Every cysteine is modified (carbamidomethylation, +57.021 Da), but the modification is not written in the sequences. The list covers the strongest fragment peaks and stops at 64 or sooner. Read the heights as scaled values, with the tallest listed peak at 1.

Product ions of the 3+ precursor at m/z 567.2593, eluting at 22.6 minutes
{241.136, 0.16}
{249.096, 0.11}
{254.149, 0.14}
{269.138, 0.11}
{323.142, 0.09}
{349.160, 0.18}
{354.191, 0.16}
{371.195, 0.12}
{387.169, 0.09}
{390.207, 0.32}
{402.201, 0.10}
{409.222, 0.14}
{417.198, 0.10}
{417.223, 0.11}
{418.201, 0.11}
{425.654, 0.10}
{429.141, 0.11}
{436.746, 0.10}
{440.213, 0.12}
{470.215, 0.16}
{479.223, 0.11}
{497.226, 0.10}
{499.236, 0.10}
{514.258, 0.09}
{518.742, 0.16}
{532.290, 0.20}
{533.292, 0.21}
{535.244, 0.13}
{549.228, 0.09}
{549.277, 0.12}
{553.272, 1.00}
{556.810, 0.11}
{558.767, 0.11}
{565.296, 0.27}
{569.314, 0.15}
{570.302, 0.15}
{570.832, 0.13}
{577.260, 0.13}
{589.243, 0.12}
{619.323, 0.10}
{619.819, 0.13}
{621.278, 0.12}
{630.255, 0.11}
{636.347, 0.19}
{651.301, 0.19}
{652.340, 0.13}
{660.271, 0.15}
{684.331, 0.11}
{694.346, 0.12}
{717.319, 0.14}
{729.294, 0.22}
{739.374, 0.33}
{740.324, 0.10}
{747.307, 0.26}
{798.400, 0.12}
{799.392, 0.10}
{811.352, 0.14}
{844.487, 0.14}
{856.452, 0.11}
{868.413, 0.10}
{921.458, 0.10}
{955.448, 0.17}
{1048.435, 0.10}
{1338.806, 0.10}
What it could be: {"YGGHSSASVDSVYQSR": 0.90}
Chemical formula: C71H106N22O27 | Precursor mass error: -2.2 ppm | Bond coverage: 7 of 15 | Observed mass: 1698.756 Da
Fragment matches:
| m/z | ion |
|---|---|
| 390.21 | y3 +QSR |
| 553.27 | y4 +Y |
| 652.34 | y5 +V |
| 739.37 | y6 +S |
| 589.24 | b6 |
| 660.27 | b7 +A |
| 747.31 | b8 +S |
| 1048.44 | b11 +VDS |
| 729.29 | b8-18 |

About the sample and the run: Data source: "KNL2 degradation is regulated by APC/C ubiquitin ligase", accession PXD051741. Material from Arabidopsis thaliana was analysed. The peptides result from digestion with trypsin. The measurements were made on maXis.